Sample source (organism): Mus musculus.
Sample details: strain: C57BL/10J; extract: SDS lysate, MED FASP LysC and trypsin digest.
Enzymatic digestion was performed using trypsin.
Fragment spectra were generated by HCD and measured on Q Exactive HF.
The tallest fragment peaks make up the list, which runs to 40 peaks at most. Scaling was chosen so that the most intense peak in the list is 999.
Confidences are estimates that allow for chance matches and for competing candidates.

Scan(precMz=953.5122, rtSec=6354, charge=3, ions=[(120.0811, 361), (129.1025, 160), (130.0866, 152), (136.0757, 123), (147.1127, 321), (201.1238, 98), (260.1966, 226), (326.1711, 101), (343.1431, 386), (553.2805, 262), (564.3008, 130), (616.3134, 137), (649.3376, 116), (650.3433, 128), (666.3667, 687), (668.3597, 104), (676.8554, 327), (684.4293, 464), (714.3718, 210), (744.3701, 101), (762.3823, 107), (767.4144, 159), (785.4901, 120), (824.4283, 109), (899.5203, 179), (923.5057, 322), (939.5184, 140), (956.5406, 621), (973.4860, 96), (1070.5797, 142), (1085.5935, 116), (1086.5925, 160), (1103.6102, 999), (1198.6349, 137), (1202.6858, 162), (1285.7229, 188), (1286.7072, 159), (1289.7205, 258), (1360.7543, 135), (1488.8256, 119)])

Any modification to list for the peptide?
Negative.

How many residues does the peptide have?
It has 29 residues.

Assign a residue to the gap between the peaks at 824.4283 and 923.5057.
Taking the difference yields 99.0774, in agreement with valine (V), residue mass 99.0684.

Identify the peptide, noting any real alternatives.
1. PMNPLITGVFGATAGAASVFGNTPLDVIK, secure

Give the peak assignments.
120.0811 -> immonium F, 129.1025 -> y1-18, 130.0866 -> y1-17, 147.1127 -> y1, 260.1966 -> y2, 326.1711 -> int. PLD, 343.1431 -> b3, 553.2805 -> b5, 649.3376 -> b6-17, 666.3667 -> b6, 684.4293 -> y6, 767.4144 -> b7, 785.4901 -> y7, 824.4283 -> b8, 899.5203 -> y8, 923.5057 -> b9, 939.5184 -> y9-17, 956.5406 -> y9, 1070.5797 -> b10, 1085.5935 -> y10-18, 1086.5925 -> y10-17, 1103.6102 -> y10, 1198.6349 -> b12, 1202.6858 -> y11, 1289.7205 -> y12, 1360.7543 -> y13, 1488.8256 -> y15

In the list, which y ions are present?
y1, y2, y6, y7, y8, y9, y10, y11, y12, y13 and y15.

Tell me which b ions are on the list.
b3, b5, b6, b7, b8, b9, b10 and b12.

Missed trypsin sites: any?
Missed cleavages: none.

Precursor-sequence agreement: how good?
Using the theoretical m/z of 953.5089, one obtains an error of +3.5 ppm.